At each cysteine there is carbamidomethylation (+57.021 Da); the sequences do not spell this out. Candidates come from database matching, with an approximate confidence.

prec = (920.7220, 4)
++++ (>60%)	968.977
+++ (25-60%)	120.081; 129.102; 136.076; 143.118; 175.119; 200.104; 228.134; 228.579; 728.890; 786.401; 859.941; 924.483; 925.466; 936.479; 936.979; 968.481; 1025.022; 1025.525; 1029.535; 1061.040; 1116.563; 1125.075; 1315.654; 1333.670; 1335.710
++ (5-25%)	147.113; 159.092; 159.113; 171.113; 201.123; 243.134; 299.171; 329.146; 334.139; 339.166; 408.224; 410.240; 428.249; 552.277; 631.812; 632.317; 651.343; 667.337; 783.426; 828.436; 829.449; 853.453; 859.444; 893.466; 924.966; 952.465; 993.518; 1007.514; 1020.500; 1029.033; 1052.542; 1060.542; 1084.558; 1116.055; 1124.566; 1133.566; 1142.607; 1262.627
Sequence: GIGTVTFEQSIEAVQAISMFNGQLLFDRPM(ox)HVK
Posterior probability: 0.95
Other contenders: -
Mods: oxidation on M30 | Molecular formula: C164H259N43O49S2 | Monoisotopic mass: 3678.8538 Da | Precursor mass error: +1.4 ppm | Share of listed intensity explained: 53% | Species: Homo sapiens | Neutral mass: 3678.859 Da | Residues whose order the peaks leave open: G1-I2, T4-V5, T6-S10, I11-E12, F20-N21, G22-D27, R28-V32
Annotated peaks: y16++ M+1 = 968.977, y18++ M+1 = 1061.040, y17++ M+1 = 1025.525, y16++ = 968.481, a2 = 143.118, immonium F = 120.081, y1-H2O = 129.102, b13 = 1333.670, b11-NH3 = 1116.563, y16-CH4SO++ M+1 = 936.979, b3 = 228.134, y15++ M+1 = 925.466, y12++ = 728.890, y17++ = 1025.022, b13-H2O = 1315.654, y16-CH4SO++ = 936.479, y18++ = 1060.542, b2 = 171.113, b12 = 1262.627, y19-NH3++ = 1116.055, b5-H2O = 410.240, y14++ = 859.444, y15++ = 924.966, y1 = 147.113, y6 = 783.426, b10 = 1020.500, b5 = 428.249, int. AVQ = 299.171, y19++ = 1124.566

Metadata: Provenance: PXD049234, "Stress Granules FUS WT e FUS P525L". Organism of origin: Homo sapiens. Conditions of this sample: material: stress granule immunoprecipitate; genotype: FUS P525L; treatment: anti-GFP pull-down (GFP-G3BP1); stress: sodium arsenite 0.5 mM. The digest was prepared with trypsin. Spectra were recorded on Orbitrap Exploris 480 using HCD fragmentation.